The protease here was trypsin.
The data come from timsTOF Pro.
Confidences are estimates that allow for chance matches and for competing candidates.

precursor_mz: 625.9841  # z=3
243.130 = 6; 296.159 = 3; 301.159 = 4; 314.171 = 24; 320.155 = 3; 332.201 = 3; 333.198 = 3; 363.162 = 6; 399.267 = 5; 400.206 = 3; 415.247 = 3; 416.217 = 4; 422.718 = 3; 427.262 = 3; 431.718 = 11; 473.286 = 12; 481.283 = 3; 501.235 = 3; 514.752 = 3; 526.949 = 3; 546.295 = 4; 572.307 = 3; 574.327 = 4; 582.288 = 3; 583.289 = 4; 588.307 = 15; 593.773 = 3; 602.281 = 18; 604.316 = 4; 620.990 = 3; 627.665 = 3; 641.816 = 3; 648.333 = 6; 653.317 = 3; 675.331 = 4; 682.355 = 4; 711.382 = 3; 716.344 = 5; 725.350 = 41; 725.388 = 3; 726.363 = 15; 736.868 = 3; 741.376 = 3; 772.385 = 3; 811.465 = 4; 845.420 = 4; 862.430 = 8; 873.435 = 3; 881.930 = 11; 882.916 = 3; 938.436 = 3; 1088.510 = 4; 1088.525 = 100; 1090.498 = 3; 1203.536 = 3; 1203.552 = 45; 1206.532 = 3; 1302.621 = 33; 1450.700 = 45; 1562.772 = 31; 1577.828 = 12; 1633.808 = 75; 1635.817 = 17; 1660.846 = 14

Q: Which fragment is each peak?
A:
ion	m/z
y5	473.286
y6 +D	588.307
y8 +HH	862.430
y8²⁺	431.718
y10 +PE	1088.525
y11 +D	1203.552
y11²⁺	602.281
y12 +V	1302.621
y13²⁺ +F	725.350
y14 +L	1562.772
y15 +A	1633.808
y16²⁺ +E	881.930
b3 +LEA	314.171
b5 +LF	574.327
y8-H2O²⁺	422.718
y11-NH3²⁺	593.773
y13-H2O²⁺	716.344
b3-H2O	296.159

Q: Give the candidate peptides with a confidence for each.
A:
1. LEALFVDPEHHDAGIGR, probability 0.99

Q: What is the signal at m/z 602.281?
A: m/z 602.281 is labelled y11²⁺, which refers to the last 11 residues (DPEHHDAGIGR), charge 2+.